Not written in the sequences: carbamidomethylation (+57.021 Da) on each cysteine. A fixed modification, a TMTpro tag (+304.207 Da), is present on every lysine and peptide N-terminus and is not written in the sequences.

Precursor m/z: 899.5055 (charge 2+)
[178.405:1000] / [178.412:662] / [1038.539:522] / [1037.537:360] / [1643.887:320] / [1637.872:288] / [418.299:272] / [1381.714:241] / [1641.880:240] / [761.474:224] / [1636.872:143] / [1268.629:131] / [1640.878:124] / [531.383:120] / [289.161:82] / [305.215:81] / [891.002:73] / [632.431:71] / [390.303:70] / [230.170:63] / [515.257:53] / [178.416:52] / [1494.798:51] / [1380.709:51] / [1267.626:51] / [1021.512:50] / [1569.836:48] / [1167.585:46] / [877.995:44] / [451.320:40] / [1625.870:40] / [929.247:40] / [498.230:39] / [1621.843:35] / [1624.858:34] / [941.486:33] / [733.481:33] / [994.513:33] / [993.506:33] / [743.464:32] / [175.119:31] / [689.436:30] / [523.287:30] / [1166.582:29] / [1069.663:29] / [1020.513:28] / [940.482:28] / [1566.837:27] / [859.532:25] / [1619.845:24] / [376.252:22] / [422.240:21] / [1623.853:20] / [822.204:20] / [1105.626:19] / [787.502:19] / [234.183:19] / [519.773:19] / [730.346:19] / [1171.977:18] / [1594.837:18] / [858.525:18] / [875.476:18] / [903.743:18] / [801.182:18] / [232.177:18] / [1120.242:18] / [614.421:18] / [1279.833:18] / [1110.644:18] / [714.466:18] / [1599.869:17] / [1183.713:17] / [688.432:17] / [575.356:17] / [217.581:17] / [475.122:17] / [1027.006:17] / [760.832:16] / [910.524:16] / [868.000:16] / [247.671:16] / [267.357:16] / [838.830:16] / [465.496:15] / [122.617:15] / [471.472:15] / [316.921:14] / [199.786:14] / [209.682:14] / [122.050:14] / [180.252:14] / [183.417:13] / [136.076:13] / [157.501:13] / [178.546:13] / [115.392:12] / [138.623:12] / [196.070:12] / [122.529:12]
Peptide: LLTEPPLNTPENR (99%)
Formula: C73[13C]7H133N19[15N]2O25
Theoretical neutral mass: 1796.9957 Da
Precursor mass error: +0.4 ppm
Intensity explained: 25%
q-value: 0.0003
Source protein: Actin-related protein 3 (ACTR3, P61158)
Protein's organism: Homo sapiens
Neutral mass: 1796.996 Da
Annotated peaks: y1 +R 175.119 | y2 +N 289.161 | y4 +PE 515.257 | y6 +NT 730.346 | y8 +PL 940.482 | y9 +P 1037.537 | y10 +E 1166.582 | y11 +T 1267.626 | y12 +L 1380.709 | b1 +L 418.299 | b2 +L 531.383 | b3 +T 632.431 | b4 +E 761.474 | b5 +P 858.525 | y4-NH3 498.230 | y9-NH3 1020.513 | b3-H2O 614.421 | b4-H2O 743.464 | a1 390.303 | a4 733.481 | int(PPLN) 422.240 | int(PPLNT) 523.287 | tag ion 305.215 | y8 isotope 941.486

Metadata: The analysed material came from Homo sapiens. Protease used: trypsin. Spectra were acquired by HCD fragmentation; the instrument was Orbitrap Fusion Lumos.